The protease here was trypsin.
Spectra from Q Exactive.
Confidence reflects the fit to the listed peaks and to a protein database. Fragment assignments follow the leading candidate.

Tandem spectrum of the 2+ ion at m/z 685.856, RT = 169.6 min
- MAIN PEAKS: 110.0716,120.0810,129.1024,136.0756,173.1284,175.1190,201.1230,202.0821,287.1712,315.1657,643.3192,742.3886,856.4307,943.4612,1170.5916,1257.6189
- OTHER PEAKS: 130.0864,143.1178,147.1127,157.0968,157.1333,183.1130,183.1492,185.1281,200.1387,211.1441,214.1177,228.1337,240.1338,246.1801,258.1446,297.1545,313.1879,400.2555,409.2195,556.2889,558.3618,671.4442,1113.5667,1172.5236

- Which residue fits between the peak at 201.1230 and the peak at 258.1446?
  The spacing comes out at 57.0216. That corresponds to glycine (G), residue mass 57.0215.

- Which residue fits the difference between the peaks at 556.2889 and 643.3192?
  The gap comes to 87.0303. The residue that fits is serine (S), residue mass 87.0320.

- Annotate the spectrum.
  175.1190 [y1] | 409.2195 [y3] | 556.2889 [y4] | 643.3192 [y5] | 742.3886 [y6] | 856.4307 [y7] | 943.4612 [y8] | 1113.5667 [y10] | 1170.5916 [y11] | 1257.6189 [y12] | 201.1230 [b2] | 258.1446 [b3] | 315.1657 [b4] | 183.1130 [b2-H2O] | 240.1338 [b3-H2O] | 297.1545 [b4-H2O] | 173.1284 [a2] | 287.1712 [a4] | 202.0821 [internal-SN] | 214.1177 [internal-NV] | 228.1337 [internal-GGI] | 120.0810 [Imm-F]

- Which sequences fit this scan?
    ISGGISNVSFSFR (secure, 99%)